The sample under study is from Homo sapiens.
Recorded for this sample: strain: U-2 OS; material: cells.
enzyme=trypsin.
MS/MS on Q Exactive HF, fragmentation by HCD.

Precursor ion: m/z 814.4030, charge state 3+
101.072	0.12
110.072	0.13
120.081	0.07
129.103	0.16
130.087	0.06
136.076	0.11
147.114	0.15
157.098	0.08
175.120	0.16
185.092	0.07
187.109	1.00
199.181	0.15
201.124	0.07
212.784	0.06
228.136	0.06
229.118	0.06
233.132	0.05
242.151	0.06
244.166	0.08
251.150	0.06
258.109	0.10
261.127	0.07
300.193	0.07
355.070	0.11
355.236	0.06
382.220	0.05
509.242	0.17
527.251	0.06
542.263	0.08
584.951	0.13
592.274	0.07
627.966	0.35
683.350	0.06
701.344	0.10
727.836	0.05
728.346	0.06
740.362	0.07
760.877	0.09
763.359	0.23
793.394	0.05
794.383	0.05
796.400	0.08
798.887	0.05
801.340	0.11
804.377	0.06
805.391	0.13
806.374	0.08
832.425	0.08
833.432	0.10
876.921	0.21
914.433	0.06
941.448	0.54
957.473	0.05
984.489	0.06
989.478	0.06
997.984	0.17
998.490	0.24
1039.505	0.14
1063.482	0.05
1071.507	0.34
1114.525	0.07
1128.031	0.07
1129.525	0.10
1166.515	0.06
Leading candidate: GRPAPGFHHGDGPGNAVQEIM(+15.99)IPA (99%)
Elemental formula: C106H161N33O32S
Calculated monoisotopic mass: 2440.1706 Da
Precursor error: +6.8 ppm
Cleavages seen: 12 of 23
Taxon: Homo sapiens
Precursor neutral mass: 2440.187 Da
Termini: one end was not made by the enzyme
Order not fixed by the main ion series: G1-R2, P3-A4, P5-F7, G10-D11, G12-N15, V17-Q18, P23-A24
Peaks accounted for: 187.109 [y2]; 941.448 [b19^2]; 1071.507 [b21^2]; 998.490 [b20^2+i]; 763.359 [b16^2]; 876.921 [b18^2]; 997.984 [b20^2]; 110.072 [imm H]; 101.072 [imm Q]; 258.109 [internal QE]; 1129.525 [b11]; 261.127 [internal IM(+15.99)]; 1114.525 [y22^2]; 1128.031 [b22^2]; 300.193 [y3]; 120.081 [imm F]; 683.350 [b7]; 228.136 [internal VQ]; 989.478 [b20-17^2]; 804.377 [b17-17^2]; 727.836 [b15^2]; 233.132 [internal IM(+15.99)-28]; 957.473 [b9]; 382.220 [b4]